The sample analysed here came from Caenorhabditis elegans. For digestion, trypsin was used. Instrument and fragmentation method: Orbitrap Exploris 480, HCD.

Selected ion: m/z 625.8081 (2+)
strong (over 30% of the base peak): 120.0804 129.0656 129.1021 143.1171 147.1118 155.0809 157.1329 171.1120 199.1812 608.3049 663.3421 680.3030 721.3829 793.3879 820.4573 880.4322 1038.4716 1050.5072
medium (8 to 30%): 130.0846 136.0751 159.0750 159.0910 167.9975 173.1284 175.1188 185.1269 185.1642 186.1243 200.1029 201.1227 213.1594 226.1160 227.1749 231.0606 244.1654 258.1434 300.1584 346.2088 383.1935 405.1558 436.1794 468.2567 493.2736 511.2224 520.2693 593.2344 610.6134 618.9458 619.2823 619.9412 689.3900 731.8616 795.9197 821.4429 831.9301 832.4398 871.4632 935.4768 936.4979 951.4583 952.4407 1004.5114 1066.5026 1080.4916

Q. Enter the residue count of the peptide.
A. 11 residues.

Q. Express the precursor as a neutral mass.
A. 1249.602 Da [(m/z − 1.00728) × 2].

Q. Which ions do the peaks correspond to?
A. [(147.1118, "y1+ +K"), (436.1794, "y3+ +C[Carbamidomethyl]E"), (680.3030, "y5+ +PF"), (793.3879, "y6+ +L"), (880.4322, "y7+ +S"), (951.4583, "y8+ +A"), (1080.4916, "y9+ +E"), (171.1120, "b2+ +AV"), (300.1584, "b3+ +E"), (129.1021, "y1-H2O+"), (130.0846, "y1-NH3+"), (258.1434, "y2-H2O+"), (143.1171, "a2+"), (405.1558, "internal-PFC[Carbamidomethyl]"), (120.0804, "immonium F")]

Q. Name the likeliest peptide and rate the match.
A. AVEASLPFC[Carbamidomethyl]EK - almost certain, 99%

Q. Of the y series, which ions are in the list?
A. y1, y3, y5, y6, y7, y8 and y9.

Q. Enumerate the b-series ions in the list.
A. b2 and b3.